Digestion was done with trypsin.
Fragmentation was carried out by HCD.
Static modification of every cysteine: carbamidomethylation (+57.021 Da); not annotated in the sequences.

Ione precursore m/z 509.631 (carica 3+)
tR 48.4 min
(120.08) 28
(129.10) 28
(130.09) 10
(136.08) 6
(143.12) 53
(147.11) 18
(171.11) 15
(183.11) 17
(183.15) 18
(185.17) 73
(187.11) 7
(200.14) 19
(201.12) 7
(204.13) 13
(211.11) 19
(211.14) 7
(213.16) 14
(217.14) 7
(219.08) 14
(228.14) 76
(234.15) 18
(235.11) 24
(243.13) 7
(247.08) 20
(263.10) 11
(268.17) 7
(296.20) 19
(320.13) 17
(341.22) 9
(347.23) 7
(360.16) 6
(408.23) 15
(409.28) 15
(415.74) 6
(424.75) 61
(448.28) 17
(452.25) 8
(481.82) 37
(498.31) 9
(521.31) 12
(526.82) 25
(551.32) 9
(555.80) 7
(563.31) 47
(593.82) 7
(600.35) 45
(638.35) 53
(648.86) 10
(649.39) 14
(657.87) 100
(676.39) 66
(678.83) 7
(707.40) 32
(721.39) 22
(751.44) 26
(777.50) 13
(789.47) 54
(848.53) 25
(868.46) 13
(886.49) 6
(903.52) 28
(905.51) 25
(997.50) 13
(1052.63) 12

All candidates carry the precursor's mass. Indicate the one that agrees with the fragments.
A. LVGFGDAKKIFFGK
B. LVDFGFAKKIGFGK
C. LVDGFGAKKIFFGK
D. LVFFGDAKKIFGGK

Answer: B
The b and y ions that match come to 5 for A, 12 for B, 7 for C and 9 for D.

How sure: 99%
Ions assigned: 120.08 Imm-F, 129.10 y(1)-H2O, 130.09 y(1)-NH3, 147.11 y(1), 185.17 a(2), 187.11 y(2)-NH3, 204.13 y(2), 213.16 b(2), 320.13 internal-DFG, 408.23 y(4), 498.31 y(9)(2+), 521.31 y(5), 526.82 y(10)(2+), 600.35 y(11)(2+), 648.86 y(12)-H2O(2+), 657.87 y(12)(2+), 707.40 y(13)(2+), 777.50 y(7), 1052.63 y(10)